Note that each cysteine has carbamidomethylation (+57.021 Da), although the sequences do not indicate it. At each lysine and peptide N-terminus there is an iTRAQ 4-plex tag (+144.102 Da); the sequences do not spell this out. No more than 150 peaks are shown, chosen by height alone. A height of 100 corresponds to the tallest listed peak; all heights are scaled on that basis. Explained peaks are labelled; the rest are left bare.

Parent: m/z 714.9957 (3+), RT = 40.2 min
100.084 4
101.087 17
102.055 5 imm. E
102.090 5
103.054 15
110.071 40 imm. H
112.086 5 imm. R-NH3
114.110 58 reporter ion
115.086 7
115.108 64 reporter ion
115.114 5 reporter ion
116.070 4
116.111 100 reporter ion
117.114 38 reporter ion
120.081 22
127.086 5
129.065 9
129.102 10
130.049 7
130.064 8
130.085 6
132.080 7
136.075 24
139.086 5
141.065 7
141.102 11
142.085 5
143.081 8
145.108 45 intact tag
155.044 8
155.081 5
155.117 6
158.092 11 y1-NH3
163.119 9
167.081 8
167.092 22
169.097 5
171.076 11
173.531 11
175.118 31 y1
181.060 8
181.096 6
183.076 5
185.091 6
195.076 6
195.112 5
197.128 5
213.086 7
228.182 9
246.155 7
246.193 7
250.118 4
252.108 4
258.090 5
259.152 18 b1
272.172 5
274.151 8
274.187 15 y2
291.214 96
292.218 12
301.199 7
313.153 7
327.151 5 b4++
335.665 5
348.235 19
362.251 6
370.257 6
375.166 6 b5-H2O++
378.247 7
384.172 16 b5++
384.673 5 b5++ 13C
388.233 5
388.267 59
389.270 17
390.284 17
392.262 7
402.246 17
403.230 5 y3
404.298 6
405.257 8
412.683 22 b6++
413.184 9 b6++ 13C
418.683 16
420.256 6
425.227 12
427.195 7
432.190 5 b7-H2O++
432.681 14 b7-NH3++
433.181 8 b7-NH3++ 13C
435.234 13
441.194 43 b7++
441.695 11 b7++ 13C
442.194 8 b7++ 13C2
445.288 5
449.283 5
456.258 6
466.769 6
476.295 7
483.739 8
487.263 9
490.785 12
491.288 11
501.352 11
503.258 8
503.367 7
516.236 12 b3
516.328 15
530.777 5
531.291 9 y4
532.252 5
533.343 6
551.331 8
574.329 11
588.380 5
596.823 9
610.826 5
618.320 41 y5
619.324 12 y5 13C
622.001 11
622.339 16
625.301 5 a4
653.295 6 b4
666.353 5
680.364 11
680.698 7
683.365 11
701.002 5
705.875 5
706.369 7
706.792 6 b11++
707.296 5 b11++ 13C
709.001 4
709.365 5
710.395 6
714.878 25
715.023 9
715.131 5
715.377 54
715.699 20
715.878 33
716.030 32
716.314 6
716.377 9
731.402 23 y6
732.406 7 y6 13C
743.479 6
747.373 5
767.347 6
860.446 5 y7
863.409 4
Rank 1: NPCHNGGLCEEISQEVR
ID confidence: 99%
Modifications: only the fixed ones
Molecular formula: C83[13C]3H139N28[15N]O31S2
Calculated monoisotopic mass: 2141.9704 Da
Mass error: -2.4 ppm
Matched intensity: 38%
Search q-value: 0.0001
Protein: Lactadherin (MFGE8, Q08431)
Taxon: Homo sapiens
Neutral mass: 2141.965 Da
Stretches of unproven order: P2-C3, L8-E10

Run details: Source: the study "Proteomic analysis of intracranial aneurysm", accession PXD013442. Material from Homo sapiens was analysed. Sample conditions: material: brain vessel tissue; groups in itraq mix: control and three intracranial aneurysm subgroups (pooled). Proteolysis: trypsin. Fragment spectra were generated by HCD and measured on LTQ Orbitrap.